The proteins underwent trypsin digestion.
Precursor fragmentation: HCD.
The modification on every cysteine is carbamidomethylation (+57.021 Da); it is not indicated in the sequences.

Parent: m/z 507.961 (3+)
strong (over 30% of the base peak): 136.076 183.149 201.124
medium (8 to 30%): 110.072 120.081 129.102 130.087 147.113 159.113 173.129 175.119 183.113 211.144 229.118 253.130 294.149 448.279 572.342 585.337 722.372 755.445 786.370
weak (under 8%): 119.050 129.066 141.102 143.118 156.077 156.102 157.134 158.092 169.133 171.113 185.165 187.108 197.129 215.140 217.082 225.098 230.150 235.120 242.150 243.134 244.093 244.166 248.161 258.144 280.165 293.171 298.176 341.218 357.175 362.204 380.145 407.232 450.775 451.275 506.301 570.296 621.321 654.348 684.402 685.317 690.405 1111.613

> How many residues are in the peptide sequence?
Peptide length = 15 residues.

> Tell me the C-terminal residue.
Lysine (K)

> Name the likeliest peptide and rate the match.
PLSLGADIAVHSITK 0.99

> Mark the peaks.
[(183.15, "a2"), (110.07, "imm. H"), (129.10, "y1-H2O"), (147.11, "y1"), (211.14, "b2"), (130.09, "y1-NH3"), (755.45, "y7"), (585.34, "y5"), (448.28, "y4"), (258.14, "SLG internal"), (248.16, "y2"), (230.15, "y2-H2O"), (298.18, "b3"), (654.35, "b7"), (684.40, "y6"), (1111.61, "y11"), (244.09, "GAD internal"), (242.15, "LGA internal"), (280.17, "b3-H2O"), (293.17, "y5++"), (357.18, "LGAD internal")]